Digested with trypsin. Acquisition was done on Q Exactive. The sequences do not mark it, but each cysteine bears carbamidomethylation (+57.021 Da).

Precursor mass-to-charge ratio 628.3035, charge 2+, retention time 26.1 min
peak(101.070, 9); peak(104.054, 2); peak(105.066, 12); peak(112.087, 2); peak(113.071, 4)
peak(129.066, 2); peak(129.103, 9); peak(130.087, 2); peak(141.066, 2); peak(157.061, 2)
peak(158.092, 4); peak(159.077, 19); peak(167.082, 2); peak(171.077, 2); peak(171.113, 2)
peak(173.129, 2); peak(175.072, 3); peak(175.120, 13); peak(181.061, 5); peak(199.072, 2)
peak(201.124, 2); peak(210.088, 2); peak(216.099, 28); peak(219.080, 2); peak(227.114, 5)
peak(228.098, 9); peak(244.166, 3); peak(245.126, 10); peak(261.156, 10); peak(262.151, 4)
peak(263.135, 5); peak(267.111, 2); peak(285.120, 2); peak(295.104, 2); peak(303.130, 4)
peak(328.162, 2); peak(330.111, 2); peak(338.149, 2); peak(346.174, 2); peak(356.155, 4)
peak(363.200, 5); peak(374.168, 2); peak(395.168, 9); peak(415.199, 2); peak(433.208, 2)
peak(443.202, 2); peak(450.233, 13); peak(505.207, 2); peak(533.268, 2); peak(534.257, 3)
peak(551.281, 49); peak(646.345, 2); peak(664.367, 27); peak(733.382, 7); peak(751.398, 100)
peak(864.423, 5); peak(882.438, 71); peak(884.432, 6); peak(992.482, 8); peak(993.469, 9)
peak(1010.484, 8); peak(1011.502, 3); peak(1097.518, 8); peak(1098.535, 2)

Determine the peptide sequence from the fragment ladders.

The precursor at m/z 628.3035, charge 2+, has a neutral mass of 1254.592 Da.

y ions in order from the C-terminus, measured from water plus a proton (19.018):
y1 175.120: +156.102 = R
y2 262.151: +87.031 = S
y3 363.200: +101.049 = T
y4 450.233: +87.033 = S
y5 551.281: +101.048 = T
y6 664.367: +113.086 = L/I
y7 751.398: +87.031 = S
y8 882.438: +131.040 = M
y10 1097.518: +215.080 = possibly N + T, or Q + S (order not shown)
Subtract the last y ion from the whole peptide (MH+): 158.08 = possibly A + S, or G + T (order not shown)

b ladder from the N-terminus, baseline proton = 1.007:
b2 159.077: +158.070 = possibly A + S, or G + T (order not shown)
b4 374.168: +215.091 = possibly N + T, or Q + S (order not shown)
b5 505.207: +131.039 = M

Result: [gap 158.070][gap 215.091]MSLTSTSR, incomplete where a mass is shown. I and L are not distinguished.

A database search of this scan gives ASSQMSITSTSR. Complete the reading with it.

AS weighs 158.069, for the gap of 158.070.
SQ weighs 215.091, for the gap of 215.091.
Calculated mass 1254.587 Da; observed 1254.592 Da.

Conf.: 0.99
Assignments: y1 at 175.120, y2 at 262.151, y3 at 363.200, y4 at 450.233, y5 at 551.281, y6 at 664.367, y7 at 751.398, y8 at 882.438, y10 at 1097.518, b2 at 159.077, b4 at 374.168, b5 at 505.207, y1-NH3 at 158.092, y2-NH3 at 245.126, y3-NH3 at 346.174, y4-NH3 at 433.208, y5-H2O at 533.268, y5-NH3 at 534.257, y7-H2O at 733.382, y8-H2O at 864.423, y9-H2O at 992.482, y9-NH3 at 993.469, b2-H2O at 141.066, b3-H2O at 228.098, b4-H2O at 356.155, SS-H2O internal at 157.061, SI-CO internal at 173.129, SS internal at 175.072, SI internal at 201.124, SQ internal at 216.099, MS internal at 219.080, SSQ-H2O internal at 285.120, SSQ internal at 303.130, imm Q at 101.070, imm M at 104.054, imm R-NH3 at 112.087